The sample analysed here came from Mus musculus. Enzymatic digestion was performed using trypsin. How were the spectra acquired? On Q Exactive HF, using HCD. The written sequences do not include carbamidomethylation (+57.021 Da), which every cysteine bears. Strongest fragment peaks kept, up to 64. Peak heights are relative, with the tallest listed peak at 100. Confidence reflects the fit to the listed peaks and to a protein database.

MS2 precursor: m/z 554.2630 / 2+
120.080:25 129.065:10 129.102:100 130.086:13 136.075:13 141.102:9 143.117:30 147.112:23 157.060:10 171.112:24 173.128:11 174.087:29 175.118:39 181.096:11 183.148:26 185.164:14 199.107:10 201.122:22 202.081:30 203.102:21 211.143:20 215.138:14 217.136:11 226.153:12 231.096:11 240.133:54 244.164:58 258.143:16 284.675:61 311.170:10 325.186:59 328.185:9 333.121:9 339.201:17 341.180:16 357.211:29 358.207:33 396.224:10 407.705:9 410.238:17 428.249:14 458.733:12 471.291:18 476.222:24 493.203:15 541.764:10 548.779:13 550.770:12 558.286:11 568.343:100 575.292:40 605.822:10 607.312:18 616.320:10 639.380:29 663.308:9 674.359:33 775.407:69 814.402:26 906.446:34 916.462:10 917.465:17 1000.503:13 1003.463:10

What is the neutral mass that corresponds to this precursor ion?
That works out to 1106.511 Da: (m/z − 1.00728) × 2.

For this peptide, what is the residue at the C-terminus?
R, that is, arginine.

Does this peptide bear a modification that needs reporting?
None.

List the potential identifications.
NSMTVVWDR (almost certain)

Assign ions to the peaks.
174.087 a2, 175.118 y1, 202.081 b2, 333.121 b3, 476.222 y3, 575.292 y4, 674.359 y5, 775.407 y6, 906.446 y7

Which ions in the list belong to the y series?
y1, y3, y4, y5, y6 and y7.

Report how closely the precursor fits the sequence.
The calculated m/z is 554.2662, so the error is -5.8 ppm.

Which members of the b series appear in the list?
b2 and b3.

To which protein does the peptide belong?
Titin (Ttn, A2ASS6), residues 28869 to 28877.